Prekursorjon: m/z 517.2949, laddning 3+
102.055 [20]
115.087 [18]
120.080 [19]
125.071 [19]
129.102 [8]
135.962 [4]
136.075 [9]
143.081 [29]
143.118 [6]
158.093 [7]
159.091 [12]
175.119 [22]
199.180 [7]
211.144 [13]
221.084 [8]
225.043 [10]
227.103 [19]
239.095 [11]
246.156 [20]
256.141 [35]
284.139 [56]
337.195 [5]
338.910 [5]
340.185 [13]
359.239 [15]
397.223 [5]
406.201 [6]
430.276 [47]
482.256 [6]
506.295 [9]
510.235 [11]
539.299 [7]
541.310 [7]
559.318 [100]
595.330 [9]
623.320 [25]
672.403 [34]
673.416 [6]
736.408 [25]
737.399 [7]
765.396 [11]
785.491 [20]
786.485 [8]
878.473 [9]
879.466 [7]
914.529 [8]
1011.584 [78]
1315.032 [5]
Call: AALPWPELIEAIAR [99%]
Mods: none
Elemental formula: C73H116N18O19
Explained intensity: 76%
Neutral mass: 1548.863 Da
Annotated peaks: 102.055 is Imm-E | 115.087 is a2 | 125.071 is b2-H2O | 143.081 is b2 | 158.093 is y1-NH3 | 159.091 is Imm-W | 175.119 is y1 | 211.144 is LP internal | 227.103 is PE internal | 246.156 is y2 | 284.139 is PW internal | 340.185 is PEL internal | 359.239 is y3 | 397.223 is LPW internal | 430.276 is y4 | 506.295 is y9++ | 510.235 is PWPE internal | 539.299 is b5 | 541.310 is y5-H2O | 559.318 is y5 | 623.320 is PWPEL internal | 672.403 is y6 | 737.399 is a7 | 765.396 is b7 | 785.491 is y7 | 878.473 is b8 | 914.529 is y8 | 1011.584 is y9

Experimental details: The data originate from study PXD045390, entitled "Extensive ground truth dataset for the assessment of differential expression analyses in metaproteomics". Enzyme: trypsin. MS instrument: Orbitrap Exploris 480 | fragmentation: HCD.